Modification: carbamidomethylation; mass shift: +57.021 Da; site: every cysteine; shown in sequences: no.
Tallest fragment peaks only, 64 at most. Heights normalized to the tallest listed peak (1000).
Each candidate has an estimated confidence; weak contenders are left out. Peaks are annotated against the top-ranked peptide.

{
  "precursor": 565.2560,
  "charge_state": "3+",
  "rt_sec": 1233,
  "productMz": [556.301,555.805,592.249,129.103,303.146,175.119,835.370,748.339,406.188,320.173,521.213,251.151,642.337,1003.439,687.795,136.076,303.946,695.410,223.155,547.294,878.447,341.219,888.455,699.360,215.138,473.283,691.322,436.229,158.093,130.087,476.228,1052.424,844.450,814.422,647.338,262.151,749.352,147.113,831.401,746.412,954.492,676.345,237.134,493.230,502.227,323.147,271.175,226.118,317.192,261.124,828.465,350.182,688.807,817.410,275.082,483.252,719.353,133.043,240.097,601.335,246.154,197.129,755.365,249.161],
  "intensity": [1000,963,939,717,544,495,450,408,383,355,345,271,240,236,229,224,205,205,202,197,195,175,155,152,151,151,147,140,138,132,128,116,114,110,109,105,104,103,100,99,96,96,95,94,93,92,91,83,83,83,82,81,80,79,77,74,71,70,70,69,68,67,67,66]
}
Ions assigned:
ion	m/z
y1 +R	175.119
y2 +A	246.154
y3 +C	406.188
y4 +D	521.213
y5 +A	592.249
y6 +V	691.322
y7 +G	748.339
y8 +S	835.370
y10 +GC	1052.424
y13^2 +PPQ	687.795
b2 +YR	320.173
b5 +PPQ	642.337
b6 +G	699.360
b6^2	350.182
b9 +CSG	1003.439
b9^2	502.227
y1-17	158.093
b2-17	303.146
int PQ	226.118
Imm-C(cam)	133.043
Imm-Y	136.076
First choice: YRPPQGCSGVADCAR (99%)
Modified residues: only the fixed ones; Mass error: +0.1 ppm; Matched intensity: 44%; From protein: Pre-B-cell leukemia transcription factor-interacting protein 1 (Pbxip1, Q3TVI8); Taxon: Mus musculus
Likely also present: GQHLPVSAPPK, charge 2, m/z 565.82; its peaks: y1 147.113, b3 323.147, y3 341.219, b4 436.229, y7 695.410

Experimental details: Sample species: Mus musculus. The study examines brain proteome changes in a creatine transporter (Slc6a8) knockout mouse model of creatine transporter deficiency and the effect of intranasal dodecyl creatine ester treatment. Label-free proteomics was done on cortex, hippocampus, cerebellum, brain stem and muscle from wild-type, vehicle-treated knockout and treated knockout mice (8 per group). This run set holds vehicle-treated knockout and wild-type mice. The sample was digested using trypsin. Mass spectrometer Q Exactive HF, fragmentation HCD.